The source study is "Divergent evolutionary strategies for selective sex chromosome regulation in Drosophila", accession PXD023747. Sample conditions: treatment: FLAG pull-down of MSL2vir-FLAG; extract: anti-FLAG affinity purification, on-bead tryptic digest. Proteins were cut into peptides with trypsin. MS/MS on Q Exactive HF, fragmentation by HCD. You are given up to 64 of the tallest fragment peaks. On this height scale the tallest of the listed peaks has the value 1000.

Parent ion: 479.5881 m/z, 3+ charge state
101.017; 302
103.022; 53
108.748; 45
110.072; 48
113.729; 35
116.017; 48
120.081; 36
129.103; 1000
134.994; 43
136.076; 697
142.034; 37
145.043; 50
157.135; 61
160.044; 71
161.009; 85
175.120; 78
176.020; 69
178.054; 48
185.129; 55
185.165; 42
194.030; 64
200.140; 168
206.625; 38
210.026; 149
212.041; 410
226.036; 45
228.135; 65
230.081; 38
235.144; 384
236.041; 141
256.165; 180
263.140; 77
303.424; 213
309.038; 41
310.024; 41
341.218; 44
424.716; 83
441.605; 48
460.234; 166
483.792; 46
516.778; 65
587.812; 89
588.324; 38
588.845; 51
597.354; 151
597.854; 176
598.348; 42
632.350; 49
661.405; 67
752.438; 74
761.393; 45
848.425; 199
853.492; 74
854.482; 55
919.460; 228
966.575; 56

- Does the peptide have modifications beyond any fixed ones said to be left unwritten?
  No, there is none to report.

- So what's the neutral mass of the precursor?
  M = (m/z − 1.00728) × 3 = 1435.742 Da.

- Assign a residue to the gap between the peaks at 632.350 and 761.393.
  A residue mass of 129.043, that of glutamate (E), matches the observed gap of 129.043.

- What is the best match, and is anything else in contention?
  YVAALASENTNKR
Match probability: 0.99

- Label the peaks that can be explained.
  Y immonium (136.076) | y1 (175.120) | a2 (235.144) | int AAL (256.165) | b2 (263.140) | y7²⁺ (424.716) | y8²⁺ (460.234) | y9²⁺ (516.778) | y11²⁺ (587.812) | y5 (632.350) | y6 (761.393) | y7 (848.425) | b9 (919.460)

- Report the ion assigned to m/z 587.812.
  It is y11²⁺ at m/z 587.812: the last 11 residues (AALASENTNKR), charge 2+.

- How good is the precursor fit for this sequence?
  Taking 479.5879 as the calculated m/z, the error equals +0.4 ppm.

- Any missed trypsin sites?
  1, after K12.

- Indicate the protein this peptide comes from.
  Uncharacterized protein, isoform A (Dvir\GJ15239, B4MCY7), residues 218 to 230.